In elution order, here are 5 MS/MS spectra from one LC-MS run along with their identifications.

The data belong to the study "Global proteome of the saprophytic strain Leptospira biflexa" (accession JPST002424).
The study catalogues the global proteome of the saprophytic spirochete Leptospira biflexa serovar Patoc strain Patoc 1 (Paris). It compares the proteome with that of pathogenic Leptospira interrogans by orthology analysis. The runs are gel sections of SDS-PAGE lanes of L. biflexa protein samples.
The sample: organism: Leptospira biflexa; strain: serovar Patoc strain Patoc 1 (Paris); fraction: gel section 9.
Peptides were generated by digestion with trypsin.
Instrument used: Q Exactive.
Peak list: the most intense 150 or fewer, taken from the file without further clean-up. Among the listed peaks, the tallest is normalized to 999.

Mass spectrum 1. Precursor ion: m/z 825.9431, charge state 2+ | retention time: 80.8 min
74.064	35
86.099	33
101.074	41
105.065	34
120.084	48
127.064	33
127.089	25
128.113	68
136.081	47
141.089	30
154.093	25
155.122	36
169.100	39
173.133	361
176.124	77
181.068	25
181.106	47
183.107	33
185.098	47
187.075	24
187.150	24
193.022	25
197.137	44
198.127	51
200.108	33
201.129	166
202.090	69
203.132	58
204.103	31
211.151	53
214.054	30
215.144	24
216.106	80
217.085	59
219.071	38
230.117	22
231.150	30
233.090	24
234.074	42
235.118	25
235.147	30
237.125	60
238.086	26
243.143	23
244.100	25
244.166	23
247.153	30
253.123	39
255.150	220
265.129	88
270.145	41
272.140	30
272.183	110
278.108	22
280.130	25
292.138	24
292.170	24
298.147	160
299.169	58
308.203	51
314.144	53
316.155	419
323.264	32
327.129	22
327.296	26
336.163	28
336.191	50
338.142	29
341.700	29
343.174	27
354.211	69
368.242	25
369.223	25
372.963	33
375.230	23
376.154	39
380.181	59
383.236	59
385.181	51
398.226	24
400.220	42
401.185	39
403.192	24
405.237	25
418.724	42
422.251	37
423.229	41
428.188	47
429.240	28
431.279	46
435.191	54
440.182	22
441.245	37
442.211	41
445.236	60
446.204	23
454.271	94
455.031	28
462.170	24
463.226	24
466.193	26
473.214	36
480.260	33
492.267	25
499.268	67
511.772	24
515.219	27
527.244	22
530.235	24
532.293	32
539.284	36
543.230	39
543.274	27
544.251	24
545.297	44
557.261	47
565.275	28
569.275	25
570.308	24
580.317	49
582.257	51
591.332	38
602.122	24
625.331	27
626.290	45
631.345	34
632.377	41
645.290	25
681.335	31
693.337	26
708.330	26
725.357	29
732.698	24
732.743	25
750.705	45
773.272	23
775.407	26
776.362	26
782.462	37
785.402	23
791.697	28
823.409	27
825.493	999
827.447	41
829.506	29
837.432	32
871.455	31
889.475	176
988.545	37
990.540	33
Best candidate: TVDLSFVPTENTTVK (confidence 90%)
Formula: C73H119N17O26
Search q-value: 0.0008
Peak annotations:
86.099	imm L/I
120.084	imm F
173.133	a2
298.147	b3-H2O
316.155	b3
429.240	b4
463.226	internal-DLSF
545.297	y5-NH3
889.475	y8
988.545	y9

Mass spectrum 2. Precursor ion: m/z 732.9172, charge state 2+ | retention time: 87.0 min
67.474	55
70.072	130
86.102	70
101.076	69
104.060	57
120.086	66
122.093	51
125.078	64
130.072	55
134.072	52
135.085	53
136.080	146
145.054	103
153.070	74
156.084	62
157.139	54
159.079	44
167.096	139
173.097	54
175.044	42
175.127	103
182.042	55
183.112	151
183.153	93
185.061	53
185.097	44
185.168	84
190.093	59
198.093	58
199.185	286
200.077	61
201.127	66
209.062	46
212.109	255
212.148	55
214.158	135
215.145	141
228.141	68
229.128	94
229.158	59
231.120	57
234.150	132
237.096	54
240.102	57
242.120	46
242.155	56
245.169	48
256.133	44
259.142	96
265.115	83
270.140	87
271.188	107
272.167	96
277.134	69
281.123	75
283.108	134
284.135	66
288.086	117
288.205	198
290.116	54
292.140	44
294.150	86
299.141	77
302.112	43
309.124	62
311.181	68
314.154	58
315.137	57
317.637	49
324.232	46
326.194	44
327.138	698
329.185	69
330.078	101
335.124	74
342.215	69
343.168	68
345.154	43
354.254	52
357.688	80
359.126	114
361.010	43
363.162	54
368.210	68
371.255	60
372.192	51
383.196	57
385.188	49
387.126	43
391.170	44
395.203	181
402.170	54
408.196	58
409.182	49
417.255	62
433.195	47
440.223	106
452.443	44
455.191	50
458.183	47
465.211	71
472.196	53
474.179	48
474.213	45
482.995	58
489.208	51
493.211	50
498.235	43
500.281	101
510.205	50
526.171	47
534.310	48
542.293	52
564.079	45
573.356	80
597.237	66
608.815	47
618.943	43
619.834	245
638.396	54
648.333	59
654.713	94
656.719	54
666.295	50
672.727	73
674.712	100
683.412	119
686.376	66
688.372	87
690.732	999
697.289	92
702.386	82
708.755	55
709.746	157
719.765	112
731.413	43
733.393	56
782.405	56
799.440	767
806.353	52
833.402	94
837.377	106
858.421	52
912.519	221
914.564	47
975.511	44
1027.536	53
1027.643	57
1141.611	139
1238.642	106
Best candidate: LLPNDLPEGVELR (confidence 99%)
Formula: C65H109N17O21
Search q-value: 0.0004
Peak annotations:
175.127	y1
199.185	a2
271.188	y2-NH3
288.205	y2
324.232	b3
327.138	internal-PND
343.168	y6-NH3(2+)
383.196	internal-PEGV
417.255	y3
440.223	internal-LPND
573.356	y5
619.834	y11(2+)
702.386	y6
782.405	y7-NH3
799.440	y7
912.519	y8
1027.536	y9
1141.611	y10
1238.642	y11

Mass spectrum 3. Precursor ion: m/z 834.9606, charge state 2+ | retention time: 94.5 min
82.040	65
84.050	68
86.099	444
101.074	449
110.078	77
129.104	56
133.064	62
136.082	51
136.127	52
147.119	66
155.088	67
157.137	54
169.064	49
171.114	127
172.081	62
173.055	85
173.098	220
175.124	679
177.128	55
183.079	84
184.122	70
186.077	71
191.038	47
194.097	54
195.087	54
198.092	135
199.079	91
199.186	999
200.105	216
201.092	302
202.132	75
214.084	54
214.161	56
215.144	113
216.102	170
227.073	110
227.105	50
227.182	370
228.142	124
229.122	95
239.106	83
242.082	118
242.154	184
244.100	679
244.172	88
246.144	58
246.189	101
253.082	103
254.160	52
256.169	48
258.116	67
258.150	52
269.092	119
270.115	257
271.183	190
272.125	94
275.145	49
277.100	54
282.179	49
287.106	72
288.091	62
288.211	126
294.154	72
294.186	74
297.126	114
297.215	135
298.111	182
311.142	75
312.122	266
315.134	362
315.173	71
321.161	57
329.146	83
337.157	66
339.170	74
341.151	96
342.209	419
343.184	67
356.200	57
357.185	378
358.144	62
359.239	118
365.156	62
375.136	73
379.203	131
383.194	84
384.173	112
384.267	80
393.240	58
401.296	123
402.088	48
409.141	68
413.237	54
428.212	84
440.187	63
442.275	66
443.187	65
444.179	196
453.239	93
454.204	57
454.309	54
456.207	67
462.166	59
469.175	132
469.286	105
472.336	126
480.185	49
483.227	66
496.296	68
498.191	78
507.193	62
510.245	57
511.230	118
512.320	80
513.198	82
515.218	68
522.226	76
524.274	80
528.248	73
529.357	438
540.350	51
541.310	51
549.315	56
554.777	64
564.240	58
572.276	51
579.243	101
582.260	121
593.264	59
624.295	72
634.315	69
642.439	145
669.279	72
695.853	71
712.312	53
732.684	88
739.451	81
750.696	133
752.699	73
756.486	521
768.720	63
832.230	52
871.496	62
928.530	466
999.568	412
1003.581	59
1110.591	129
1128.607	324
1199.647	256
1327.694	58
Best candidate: LLDQAEAGDNIGALLR (confidence 99%)
Formula: C71H121N21O25
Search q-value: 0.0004
Peak annotations:
86.099	imm L/I
101.074	imm Q
171.114	internal-IG
173.055	internal-GD
173.098	internal-AE-CO
175.124	y1
183.079	internal-AE-H2O
199.186	a2
200.105	internal-QA
201.092	internal-AE
216.102	internal-DQ-CO
227.182	b2
228.142	internal-NI
229.122	internal-LD
242.154	internal-IGA
244.100	internal-DQ
258.116	internal-EAG
271.183	y2-NH3
272.125	internal-AEA
287.106	internal-GDN
288.211	y2
311.142	internal-QAE-H2O
315.134	internal-DQA
329.146	internal-QAE
342.209	b3
356.200	internal-NIGA
357.185	internal-LDQ
358.144	internal-AGDN
384.267	y3-NH3
401.296	y3
444.179	internal-DQAE
453.239	b4-NH3
472.336	y4
512.320	y5-NH3
524.274	b5-NH3
529.357	y5
541.310	b5
642.439	y6
739.451	y7-NH3
756.486	y7
871.496	y8
928.530	y9
999.568	y10
1110.591	y11-H2O
1128.607	y11
1199.647	y12
1327.694	y13

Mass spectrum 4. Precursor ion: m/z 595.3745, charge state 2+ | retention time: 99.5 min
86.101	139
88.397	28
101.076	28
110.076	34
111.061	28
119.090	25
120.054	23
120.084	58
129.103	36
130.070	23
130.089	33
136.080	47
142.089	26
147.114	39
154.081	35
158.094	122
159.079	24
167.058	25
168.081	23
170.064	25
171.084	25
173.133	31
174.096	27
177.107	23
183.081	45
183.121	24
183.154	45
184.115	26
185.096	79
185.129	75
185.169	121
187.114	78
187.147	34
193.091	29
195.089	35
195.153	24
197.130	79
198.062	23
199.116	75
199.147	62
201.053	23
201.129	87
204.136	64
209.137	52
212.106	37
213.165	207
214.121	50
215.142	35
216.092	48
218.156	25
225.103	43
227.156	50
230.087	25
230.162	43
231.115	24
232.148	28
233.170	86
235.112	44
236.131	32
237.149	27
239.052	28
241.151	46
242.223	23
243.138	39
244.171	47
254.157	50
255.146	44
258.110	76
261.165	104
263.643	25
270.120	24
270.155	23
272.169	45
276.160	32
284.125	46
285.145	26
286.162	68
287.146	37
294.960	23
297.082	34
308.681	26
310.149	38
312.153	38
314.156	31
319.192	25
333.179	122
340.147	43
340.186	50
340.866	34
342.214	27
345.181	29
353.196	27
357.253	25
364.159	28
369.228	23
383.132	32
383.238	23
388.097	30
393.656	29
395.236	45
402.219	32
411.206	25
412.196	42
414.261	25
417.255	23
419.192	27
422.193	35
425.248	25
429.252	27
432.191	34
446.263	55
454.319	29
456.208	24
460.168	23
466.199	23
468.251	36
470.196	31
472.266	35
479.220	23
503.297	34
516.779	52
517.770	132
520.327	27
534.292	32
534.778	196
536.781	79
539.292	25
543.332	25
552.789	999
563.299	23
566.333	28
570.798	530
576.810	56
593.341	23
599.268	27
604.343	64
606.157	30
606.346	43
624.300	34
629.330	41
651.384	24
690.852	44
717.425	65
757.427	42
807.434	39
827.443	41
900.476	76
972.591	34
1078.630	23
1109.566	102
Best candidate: IVLFLGTLADK (confidence 90%)
Formula: C57H96N12O15
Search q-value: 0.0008
Peak annotations:
86.101	a1
120.084	imm F
129.103	y1-H2O
130.089	y1-NH3
147.114	y1
185.169	a2
195.153	b2-H2O
213.165	b2
333.179	y3
429.252	y4-NH3
446.263	y4
604.343	y6
717.425	y7

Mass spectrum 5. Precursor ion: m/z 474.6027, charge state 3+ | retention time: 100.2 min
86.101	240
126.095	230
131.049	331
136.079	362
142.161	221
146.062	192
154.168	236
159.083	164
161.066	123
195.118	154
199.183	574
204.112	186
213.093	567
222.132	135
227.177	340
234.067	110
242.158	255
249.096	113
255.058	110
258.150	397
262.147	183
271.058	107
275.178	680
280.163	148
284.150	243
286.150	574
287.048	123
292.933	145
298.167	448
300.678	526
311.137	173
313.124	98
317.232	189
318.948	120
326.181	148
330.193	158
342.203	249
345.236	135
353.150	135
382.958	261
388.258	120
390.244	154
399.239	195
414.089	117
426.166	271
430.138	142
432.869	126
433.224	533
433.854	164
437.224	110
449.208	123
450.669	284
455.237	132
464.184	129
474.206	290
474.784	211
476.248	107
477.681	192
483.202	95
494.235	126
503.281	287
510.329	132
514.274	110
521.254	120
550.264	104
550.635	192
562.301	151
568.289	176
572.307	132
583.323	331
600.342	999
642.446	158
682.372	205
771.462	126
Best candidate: ILYFDGIPDLQK (confidence 99%)
Formula: C68H104N14O19
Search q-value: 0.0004
Peak annotations:
86.101	a1
136.079	imm Y
199.183	a2
227.177	b2
258.150	y2-NH3
275.178	y2
300.678	y5(2+)
388.258	y3
390.244	b3
426.166	internal-YFD
503.281	y4
583.323	y5-NH3
600.342	y5